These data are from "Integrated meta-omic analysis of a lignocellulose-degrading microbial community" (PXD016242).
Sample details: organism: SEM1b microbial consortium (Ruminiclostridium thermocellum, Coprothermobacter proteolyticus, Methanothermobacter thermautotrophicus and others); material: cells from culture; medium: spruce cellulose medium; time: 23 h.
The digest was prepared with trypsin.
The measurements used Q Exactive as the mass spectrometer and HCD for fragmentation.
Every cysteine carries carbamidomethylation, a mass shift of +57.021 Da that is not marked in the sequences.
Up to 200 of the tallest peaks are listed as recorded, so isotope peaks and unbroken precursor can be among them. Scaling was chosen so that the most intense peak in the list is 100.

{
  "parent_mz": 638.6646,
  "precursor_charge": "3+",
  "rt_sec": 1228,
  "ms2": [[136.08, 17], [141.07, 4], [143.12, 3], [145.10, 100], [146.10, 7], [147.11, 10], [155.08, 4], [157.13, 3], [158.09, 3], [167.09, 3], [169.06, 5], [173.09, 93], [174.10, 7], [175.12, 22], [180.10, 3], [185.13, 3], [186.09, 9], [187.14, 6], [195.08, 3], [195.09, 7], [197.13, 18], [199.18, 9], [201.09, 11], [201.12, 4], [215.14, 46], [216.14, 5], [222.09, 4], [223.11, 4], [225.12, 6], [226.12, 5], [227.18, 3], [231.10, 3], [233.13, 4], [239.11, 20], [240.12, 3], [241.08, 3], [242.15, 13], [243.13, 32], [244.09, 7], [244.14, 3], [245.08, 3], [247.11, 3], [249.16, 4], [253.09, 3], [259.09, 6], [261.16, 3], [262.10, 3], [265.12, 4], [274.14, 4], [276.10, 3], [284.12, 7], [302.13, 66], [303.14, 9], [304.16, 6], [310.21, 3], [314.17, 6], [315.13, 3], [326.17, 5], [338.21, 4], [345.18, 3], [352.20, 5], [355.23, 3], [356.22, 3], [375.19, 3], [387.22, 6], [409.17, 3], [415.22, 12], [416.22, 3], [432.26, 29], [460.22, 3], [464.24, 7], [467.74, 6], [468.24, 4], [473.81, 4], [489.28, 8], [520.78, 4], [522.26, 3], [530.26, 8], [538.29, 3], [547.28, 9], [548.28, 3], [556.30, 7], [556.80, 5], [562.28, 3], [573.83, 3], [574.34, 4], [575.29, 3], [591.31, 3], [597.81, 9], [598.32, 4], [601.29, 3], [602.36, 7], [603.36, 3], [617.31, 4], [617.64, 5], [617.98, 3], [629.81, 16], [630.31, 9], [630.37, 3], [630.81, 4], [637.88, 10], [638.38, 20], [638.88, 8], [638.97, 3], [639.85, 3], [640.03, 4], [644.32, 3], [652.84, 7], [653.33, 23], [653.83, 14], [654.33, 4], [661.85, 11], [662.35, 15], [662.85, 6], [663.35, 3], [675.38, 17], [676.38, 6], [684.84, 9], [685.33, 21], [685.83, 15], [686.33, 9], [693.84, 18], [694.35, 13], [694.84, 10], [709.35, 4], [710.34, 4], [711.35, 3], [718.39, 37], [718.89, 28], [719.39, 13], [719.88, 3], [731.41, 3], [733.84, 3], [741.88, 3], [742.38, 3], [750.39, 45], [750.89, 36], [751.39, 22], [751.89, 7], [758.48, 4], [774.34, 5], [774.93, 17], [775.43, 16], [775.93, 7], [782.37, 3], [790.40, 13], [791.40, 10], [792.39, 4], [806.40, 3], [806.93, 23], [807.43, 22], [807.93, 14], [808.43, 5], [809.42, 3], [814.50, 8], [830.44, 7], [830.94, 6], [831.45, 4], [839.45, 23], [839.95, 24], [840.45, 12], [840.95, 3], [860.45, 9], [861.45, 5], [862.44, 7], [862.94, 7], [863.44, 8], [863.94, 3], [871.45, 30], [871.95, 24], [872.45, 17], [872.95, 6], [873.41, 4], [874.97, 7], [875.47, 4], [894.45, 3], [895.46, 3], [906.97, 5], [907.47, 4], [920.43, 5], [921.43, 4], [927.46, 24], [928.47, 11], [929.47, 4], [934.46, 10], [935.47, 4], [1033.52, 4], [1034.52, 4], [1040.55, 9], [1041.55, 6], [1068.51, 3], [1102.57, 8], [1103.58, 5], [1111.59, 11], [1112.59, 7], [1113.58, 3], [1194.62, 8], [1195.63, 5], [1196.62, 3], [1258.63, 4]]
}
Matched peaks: y1 +K = 147.11 | y3 +RE = 432.26 | y4 +D = 547.28 | y5 +K = 675.38 | y6 +D = 790.40 | y7 +H = 927.46 | y7 2+ = 464.24 | y8 +L = 1040.55 | y8 2+ = 520.78 | y9 +A = 1111.59 | y9 2+ = 556.30 | y10 +M(ox) = 1258.63 | y10 2+ = 629.81 | y11 2+ +Q = 693.84 | y12 2+ +I = 750.39 | y13 2+ +I = 806.93 | y13 3+ = 538.29 | y14 2+ +E = 871.45 | y15 2+ +A = 906.97 | b2 +TA = 173.09 | b3 +E = 302.13 | b4 +I = 415.22 | y4-NH3 = 530.26 | y10-CH4SO = 1194.62 | y10-CH4SO 2+ = 597.81 | y11-CH4SO 2+ = 661.85 | y11-H2O 2+ = 684.84 | y11-NH3 2+ = 685.33 | y12-CH4SO 2+ = 718.39 | y13-CH4SO 2+ = 774.93 | y14-CH4SO 2+ = 839.45 | y14-H2O 2+ = 862.44 | y15-CH4SO 2+ = 874.97 | b2-H2O = 155.08 | b3-H2O = 284.12 | a2 = 145.10 | a4 = 387.22 | int(AL-CO) = 157.13 | int(AL) = 185.13 | int(II-CO) = 199.18 | int(AE) = 201.09 | int(EI-CO) = 215.14 | int(EI-H2O) = 225.12 | int(II) = 227.18 | int(IQ) = 242.15 | int(EI) = 243.13 | int(HD) = 253.09 | int(QM(ox)) = 276.10 | int(AEI) = 314.17 | int(EII-H2O) = 338.21 | int(IIQ) = 355.23 | int(EII) = 356.22 | int(IQM(ox)A) = 460.22 | a2 iso1 = 146.10 | b2 iso1 = 174.10 | int(EI-CO) iso1 = 216.14 | int(EI) iso1 = 244.14 | b3 iso1 = 303.14 | b4 iso1 = 416.22 | y4 iso1 = 548.28 | y9 2+ iso1 = 556.80 | y10-CH4SO 2+ iso1 = 598.32 | y10 2+ iso1 = 630.31 | y10 2+ iso2 = 630.81 | y11-CH4SO 2+ iso1 = 662.35 | y11-CH4SO 2+ iso2 = 662.85 | y11-CH4SO 2+ iso3 = 663.35 | y5 iso1 = 676.38 | y11-NH3 2+ iso1 = 685.83 | y11-NH3 2+ iso2 = 686.33 | y11 2+ iso1 = 694.35 | y11 2+ iso2 = 694.84 | y12-CH4SO 2+ iso1 = 718.89 | y12-CH4SO 2+ iso2 = 719.39 | y12 2+ iso1 = 750.89 | y12 2+ iso2 = 751.39 | y12 2+ iso3 = 751.89 | y13-CH4SO 2+ iso1 = 775.43 | y13-CH4SO 2+ iso2 = 775.93 | y13 2+ iso1 = 807.43 | y13 2+ iso2 = 807.93 | y13 2+ iso3 = 808.43 | y14-CH4SO 2+ iso1 = 839.95 | y14-CH4SO 2+ iso2 = 840.45 | y14-CH4SO 2+ iso3 = 840.95 | y14-H2O 2+ iso1 = 862.94 | y14-H2O 2+ iso2 = 863.44 | y14-H2O 2+ iso3 = 863.94 | y14 2+ iso1 = 871.95 | y14 2+ iso2 = 872.45 | y14 2+ iso3 = 872.95 | y15-CH4SO 2+ iso1 = 875.47 | y15 2+ iso1 = 907.47 | y7 iso1 = 928.47 | y7 iso2 = 929.47 | y8 iso1 = 1041.55 | y9 iso1 = 1112.59 | y9 iso2 = 1113.58 | y10-CH4SO iso1 = 1195.63
ID: TAEIIQM(ox)ALHDKDREK, 0.99
Monoisotopic mass: 1912.9677 Da
Matched intensity: 71%
Order not fixed by the main ion series: R14-E15